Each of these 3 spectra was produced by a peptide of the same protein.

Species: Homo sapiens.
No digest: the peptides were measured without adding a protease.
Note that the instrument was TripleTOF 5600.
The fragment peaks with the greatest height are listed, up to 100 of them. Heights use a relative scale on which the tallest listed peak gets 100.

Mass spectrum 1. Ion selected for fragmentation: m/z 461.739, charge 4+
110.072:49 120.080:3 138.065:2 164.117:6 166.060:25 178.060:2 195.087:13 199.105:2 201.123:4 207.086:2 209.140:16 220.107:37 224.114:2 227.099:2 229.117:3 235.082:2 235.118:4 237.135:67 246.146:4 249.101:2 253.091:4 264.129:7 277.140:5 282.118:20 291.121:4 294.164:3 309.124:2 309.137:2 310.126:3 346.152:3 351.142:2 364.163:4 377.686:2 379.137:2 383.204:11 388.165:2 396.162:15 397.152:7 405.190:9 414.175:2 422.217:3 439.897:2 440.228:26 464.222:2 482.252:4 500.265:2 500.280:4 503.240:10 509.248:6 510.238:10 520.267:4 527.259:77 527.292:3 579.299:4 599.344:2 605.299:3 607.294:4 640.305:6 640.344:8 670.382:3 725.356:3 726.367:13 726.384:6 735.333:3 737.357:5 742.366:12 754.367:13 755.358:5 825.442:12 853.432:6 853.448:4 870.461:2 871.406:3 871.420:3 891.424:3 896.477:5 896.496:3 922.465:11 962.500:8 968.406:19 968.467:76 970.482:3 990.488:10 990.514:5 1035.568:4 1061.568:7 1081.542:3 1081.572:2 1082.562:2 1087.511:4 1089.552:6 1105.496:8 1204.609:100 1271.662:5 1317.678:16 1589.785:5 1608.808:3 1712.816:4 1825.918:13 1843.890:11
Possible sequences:
1) VHPEHRSFVDLSGHNL (99%)
Annotation:
110.072,immonium H
120.080,immonium F
195.087,int(GH)
199.105,int(PE-28)
201.123,int(LS)
209.140,a2
227.099,int(PE)
229.117,y2-17
235.118,int(HP)
237.135,b2
246.146,y2
264.129,y5^2+
282.118,int(SGH)
294.164,int(HR)
309.137,int(GHN)
346.152,int(HPE-18)
364.163,int(HPE)
383.204,y3
396.162,int(SGHN)
422.217,b7^2+
439.897,b11^3+
440.228,y4
509.248,y5-18
510.238,y5-17
520.267,int(PEHR)
527.259,y5
607.294,int(PEHRS)
640.344,y6
737.357,y7-18
754.367,int(PEHRSF)
755.358,y7
922.465,precursor^2+
962.500,a8
990.488,b8
1061.568,a9
1089.552,b9
1204.609,b10
1317.678,b11
1589.785,y14-18
1712.816,b15

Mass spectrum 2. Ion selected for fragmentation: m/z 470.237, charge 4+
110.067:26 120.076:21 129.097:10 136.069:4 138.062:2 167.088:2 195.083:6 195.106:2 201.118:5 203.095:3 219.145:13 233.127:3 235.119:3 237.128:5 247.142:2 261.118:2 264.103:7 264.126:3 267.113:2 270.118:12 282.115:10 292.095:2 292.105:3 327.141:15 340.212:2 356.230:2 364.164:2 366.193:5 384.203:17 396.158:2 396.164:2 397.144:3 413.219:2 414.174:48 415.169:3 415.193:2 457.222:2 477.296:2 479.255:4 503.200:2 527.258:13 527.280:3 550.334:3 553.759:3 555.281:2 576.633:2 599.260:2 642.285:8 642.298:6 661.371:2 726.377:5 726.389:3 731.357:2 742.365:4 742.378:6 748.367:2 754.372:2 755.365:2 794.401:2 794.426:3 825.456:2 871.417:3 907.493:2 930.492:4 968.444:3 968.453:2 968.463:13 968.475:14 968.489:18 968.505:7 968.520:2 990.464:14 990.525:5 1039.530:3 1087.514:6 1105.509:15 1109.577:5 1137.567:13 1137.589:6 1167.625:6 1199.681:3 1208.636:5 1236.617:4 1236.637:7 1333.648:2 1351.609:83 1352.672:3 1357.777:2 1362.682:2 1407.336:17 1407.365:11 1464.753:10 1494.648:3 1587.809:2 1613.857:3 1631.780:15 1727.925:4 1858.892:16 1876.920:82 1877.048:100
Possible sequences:
1) FVHPEHRSFVDLSGHN (99%)
Annotation:
120.076,a1
219.145,a2
247.142,b2
264.126,y5^2+
270.118,y2
282.115,int(SGH)
327.141,y3
364.164,int(HPE)
366.193,b3-18
384.203,b3
396.164,y4-18
397.144,y4-17
414.174,y4
527.258,y5
642.285,y6
754.372,int(PEHRSF)
755.365,int(PEHRSF) isotope
871.417,y8-17
990.464,b8
1109.577,a9
1137.567,b9
1208.636,a10
1236.637,b10
1333.648,b11-18
1351.609,b11
1464.753,b12
1631.780,y14

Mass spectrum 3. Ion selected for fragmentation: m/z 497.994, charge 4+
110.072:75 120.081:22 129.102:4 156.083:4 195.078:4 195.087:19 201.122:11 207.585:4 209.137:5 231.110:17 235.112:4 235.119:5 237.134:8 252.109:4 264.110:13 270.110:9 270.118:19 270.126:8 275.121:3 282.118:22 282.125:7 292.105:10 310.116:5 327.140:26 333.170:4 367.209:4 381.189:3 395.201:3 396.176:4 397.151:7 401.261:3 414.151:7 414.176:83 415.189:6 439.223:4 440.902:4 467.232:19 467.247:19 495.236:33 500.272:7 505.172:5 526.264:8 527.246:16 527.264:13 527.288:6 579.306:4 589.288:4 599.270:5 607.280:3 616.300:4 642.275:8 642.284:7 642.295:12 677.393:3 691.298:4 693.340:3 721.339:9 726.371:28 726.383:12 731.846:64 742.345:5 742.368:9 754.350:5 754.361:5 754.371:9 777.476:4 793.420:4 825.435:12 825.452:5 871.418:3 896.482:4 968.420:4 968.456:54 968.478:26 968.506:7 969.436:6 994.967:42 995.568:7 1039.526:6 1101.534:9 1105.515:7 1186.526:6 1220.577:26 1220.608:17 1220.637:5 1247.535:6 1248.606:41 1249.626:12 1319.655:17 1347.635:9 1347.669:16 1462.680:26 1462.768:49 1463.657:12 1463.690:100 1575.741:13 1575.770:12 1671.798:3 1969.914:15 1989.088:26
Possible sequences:
1) [Gln->pyro-Glu]-QFVHPEHRSFVDLSGHN (99%)
Annotation:
110.072,immonium H
120.081,immonium F
207.585,y4^2+
231.110,a2
252.109,y2-18
264.110,int(SGH-18)
270.118,y2
282.118,int(SGH)
310.116,y3-17
327.140,y3
395.201,int(LSGH)
396.176,y4-18
397.151,y4-17
414.176,y4
467.247,a4
495.236,b4
527.264,y5
616.300,b10-17^2+
642.284,y6
693.340,a6
721.339,b6
731.846,b12^2+
754.361,int(PEHRSF)
871.418,y8-17
994.967,precursor^2+
1101.534,b9
1220.608,a10
1248.606,b10
1249.626,b10 isotope
1319.655,a11
1347.669,b11
1462.680,b12
1575.770,b13

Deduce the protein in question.
Calsyntenin-1 (CLSTN1, O94985).

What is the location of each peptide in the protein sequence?
QFVHPEHRSFVDLSGHN (830-846), FVHPEHRSFVDLSGHN (831-846), VHPEHRSFVDLSGHNL (832-847).

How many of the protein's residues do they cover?
They cover 2% of the protein, 18 of its 981 residues.